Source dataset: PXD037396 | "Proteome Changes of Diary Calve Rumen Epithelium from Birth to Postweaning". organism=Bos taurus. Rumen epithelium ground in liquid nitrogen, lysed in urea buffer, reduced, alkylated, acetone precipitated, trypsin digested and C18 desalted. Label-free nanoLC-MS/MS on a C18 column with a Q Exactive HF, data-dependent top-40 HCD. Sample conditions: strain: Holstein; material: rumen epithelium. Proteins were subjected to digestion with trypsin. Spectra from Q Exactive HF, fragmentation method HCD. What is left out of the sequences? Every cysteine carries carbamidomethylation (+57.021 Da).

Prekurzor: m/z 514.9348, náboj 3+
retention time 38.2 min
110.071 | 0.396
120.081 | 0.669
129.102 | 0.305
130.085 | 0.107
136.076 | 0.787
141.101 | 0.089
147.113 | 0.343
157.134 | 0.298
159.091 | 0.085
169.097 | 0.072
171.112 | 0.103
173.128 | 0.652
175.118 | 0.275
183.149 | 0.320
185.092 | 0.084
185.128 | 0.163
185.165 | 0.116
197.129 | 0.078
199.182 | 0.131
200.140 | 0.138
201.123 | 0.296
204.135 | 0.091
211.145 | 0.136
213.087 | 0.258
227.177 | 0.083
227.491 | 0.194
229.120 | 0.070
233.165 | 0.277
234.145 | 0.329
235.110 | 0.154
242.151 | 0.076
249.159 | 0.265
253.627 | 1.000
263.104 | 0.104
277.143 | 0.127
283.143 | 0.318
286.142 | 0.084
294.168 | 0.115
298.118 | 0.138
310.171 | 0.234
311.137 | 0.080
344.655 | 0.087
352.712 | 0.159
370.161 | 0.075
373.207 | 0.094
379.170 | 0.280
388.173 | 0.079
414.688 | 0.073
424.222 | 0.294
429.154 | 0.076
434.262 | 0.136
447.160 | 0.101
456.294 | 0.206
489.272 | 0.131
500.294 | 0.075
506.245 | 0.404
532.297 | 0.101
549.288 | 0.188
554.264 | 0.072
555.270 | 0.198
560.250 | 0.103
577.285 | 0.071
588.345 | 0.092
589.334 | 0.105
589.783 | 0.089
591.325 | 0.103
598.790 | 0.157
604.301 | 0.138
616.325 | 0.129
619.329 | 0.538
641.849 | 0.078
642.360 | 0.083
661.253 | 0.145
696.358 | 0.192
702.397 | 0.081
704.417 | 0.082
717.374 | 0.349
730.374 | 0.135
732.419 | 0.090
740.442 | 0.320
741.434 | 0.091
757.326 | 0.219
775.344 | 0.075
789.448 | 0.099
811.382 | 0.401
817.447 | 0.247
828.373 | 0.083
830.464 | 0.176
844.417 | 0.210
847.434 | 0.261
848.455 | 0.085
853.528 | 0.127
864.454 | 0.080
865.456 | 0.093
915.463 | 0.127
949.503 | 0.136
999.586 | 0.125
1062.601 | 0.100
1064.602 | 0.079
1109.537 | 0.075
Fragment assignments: 253.627 [b4 2+], 120.081 [imm F], 619.329 [b5], 506.245 [b4], 811.382 [y7], 110.071 [imm H], 147.113 [y1], 234.145 [y2], 129.102 [y1-H2O], 424.222 [b7 2+], 847.434 [b7], 310.171 [b5 2+], 555.270 [b9 2+], 696.358 [y6], 549.288 [y5], 598.790 [b10 2+], 434.262 [y4], 489.272 [internal LLDF], 616.325 [y11-H2O 2+], 277.143 [b2-NH3], 294.168 [b2], 130.085 [y1-NH3], 373.207 [b3-H2O], 732.419 [b6], 589.783 [b10-H2O 2+], 704.417 [a6], 1109.537 [b9]
Best match: HRPDLLDFDSLSK (confidence 99%)
Modifications: none | Chemical formula: C68H107N19O22 | Error: -0.8 ppm | Bond coverage: 10 of 12 | From protein: MICAL-like protein 1 (MICALL1, E1BBG2) | Organism: Bos taurus | Precursor neutral mass: 1541.783 Da